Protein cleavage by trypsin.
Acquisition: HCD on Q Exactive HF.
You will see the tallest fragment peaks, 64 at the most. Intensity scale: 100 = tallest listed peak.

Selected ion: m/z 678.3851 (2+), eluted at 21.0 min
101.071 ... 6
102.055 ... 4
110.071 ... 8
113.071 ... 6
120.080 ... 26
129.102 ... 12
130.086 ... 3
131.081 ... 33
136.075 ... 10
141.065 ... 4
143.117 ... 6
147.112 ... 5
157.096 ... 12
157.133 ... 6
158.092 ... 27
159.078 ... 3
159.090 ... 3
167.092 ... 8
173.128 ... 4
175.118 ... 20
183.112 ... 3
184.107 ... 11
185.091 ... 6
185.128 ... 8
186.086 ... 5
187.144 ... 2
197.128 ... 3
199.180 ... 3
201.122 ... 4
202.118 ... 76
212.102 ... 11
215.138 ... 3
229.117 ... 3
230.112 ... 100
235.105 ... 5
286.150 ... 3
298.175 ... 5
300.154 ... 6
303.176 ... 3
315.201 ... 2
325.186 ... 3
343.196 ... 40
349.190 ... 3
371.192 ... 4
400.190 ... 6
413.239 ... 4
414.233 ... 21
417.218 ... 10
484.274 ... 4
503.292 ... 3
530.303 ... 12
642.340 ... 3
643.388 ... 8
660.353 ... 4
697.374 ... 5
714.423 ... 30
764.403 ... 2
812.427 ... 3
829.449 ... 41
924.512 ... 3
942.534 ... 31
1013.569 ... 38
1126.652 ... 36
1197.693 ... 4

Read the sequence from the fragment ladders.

The precursor is at m/z 678.3851, its charge is 2+, and its neutral mass is 1354.756 Da.

y ladder (C-terminus first), start = water + proton (19.018):
y1 175.118: +156.100 = R
y2 303.176: +128.058 = Q
y3 417.218: +114.042 = N
y4 530.303: +113.085 = L/I
y5 643.388: +113.085 = L/I
y6 714.423: +71.035 = A
y7 829.449: +115.026 = D
y8 942.534: +113.085 = L/I
y9 1013.569: +71.035 = A
y10 1126.652: +113.083 = L/I
y11 1197.693: +71.041 = A
Remaining mass between the last y ion and MH+: 158.07 = T with the terminal +57.02

b-ion series, N-terminus onward, starting at 1.007 (a proton):
b1 159.078: +158.071 = T with the terminal +57.02
b2 230.112: +71.034 = A
b3 343.196: +113.084 = L/I
b4 414.233: +71.037 = A
b6 642.340: +228.107 = perhaps D + L/I, or E + V, or M + P (order unknown)

Calculated mass 1354.757 Da; matched peptide [Carbamidomethyl]-TALAIDAIINQR. The steps do not tell L from I, so the letters chosen there are not shown by the ladders.

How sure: strong, 85%
What each peak is: immonium Q at 101.071; a1 at 131.081; int. AL-CO at 157.133; y1-NH3 at 158.092; b1 at 159.078; y1 at 175.118; int. AL at 185.128; int. ID-CO at 201.122; a2 at 202.118; b2-H2O at 212.102; int. ID at 229.117; b2 at 230.112; y2-NH3 at 286.150; int. AID at 300.154; y2 at 303.176; a3 at 315.201; b3-H2O at 325.186; b3 at 343.196; int. AIDA at 371.192; y3-NH3 at 400.190; int. LAID at 413.239; b4 at 414.233; y3 at 417.218; y4 at 530.303; b6 at 642.340; y5 at 643.388; y6 at 714.423; y7-NH3 at 812.427; y7 at 829.449; y8 at 942.534; y9 at 1013.569; y10 at 1126.652; y11 at 1197.693